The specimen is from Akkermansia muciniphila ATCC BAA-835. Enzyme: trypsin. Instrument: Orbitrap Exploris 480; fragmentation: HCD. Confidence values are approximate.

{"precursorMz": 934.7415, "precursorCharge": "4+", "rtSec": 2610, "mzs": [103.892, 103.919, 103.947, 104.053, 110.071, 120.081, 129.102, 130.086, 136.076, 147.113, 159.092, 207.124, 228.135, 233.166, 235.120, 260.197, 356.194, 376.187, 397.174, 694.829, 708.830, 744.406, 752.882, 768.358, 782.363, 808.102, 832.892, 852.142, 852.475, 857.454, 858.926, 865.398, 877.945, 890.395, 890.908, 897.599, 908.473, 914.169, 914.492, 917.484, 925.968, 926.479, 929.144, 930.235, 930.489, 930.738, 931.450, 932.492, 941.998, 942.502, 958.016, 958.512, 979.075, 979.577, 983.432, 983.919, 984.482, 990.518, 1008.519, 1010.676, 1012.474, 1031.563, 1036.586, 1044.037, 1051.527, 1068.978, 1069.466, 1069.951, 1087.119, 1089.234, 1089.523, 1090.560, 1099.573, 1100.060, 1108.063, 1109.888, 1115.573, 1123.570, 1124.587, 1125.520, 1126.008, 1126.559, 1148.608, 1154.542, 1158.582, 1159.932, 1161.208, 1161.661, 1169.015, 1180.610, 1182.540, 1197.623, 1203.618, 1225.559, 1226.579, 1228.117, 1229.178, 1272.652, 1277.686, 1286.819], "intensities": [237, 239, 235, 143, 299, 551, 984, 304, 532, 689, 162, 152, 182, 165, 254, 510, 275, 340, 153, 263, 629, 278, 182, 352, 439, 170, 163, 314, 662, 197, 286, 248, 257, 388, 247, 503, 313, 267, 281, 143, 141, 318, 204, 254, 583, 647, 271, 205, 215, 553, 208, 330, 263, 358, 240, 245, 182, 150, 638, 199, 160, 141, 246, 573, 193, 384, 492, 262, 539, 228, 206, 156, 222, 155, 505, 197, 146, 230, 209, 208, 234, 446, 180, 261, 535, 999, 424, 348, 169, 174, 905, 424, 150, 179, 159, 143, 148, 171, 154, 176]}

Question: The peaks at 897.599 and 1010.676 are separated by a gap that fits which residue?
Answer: Between the peaks lies a gap of 113.077, matching leucine or isoleucine (L/I), for which the residue mass is 113.084.

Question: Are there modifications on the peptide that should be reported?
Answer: No, none.

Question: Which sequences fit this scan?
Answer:
#1 FGGFGRQDVSMPHFTDGEGNLSLYLLPRTALVLK [very high, 99%]

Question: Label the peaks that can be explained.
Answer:
147.113 y1
260.197 y2
897.599 y8
1010.676 y9
1286.819 y11
979.075 y18 2+
1036.586 y19 2+
1087.119 y20 2+
1229.178 y22 2+
852.142 y23 3+
865.398 b8
1182.540 b11
708.830 b13 2+
782.363 b14 2+
832.892 b15 2+
890.395 b16 2+
983.432 b18 2+
1068.978 b20 2+
1125.520 b21 2+
1169.015 b22 2+
1225.559 b23 2+
1126.559 b31 3+
129.102 y1-H2O
130.086 y1-NH3
1154.542 a11
930.235 p-H2O 4+
930.489 p-NH3 4+
104.053 imm. M
110.071 imm. H
120.081 imm. F
136.076 imm. Y
852.475 y23 3+ isotope
930.738 p-NH3 4+ isotope
979.577 y18 2+ isotope

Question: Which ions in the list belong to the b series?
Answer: b8, b11, b13, b14, b15, b16, b18, b20, b21, b22, b23 and b31.

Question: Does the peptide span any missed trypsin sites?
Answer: Total missed: 2 (after R6 and R28).

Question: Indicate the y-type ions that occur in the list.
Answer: y1, y2, y8, y9, y11, y18, y19, y20, y22 and y23.

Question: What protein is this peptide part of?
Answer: 1,4-alpha-glucan branching enzyme (Amuc_1751, B2UML3), residues 630 to 663.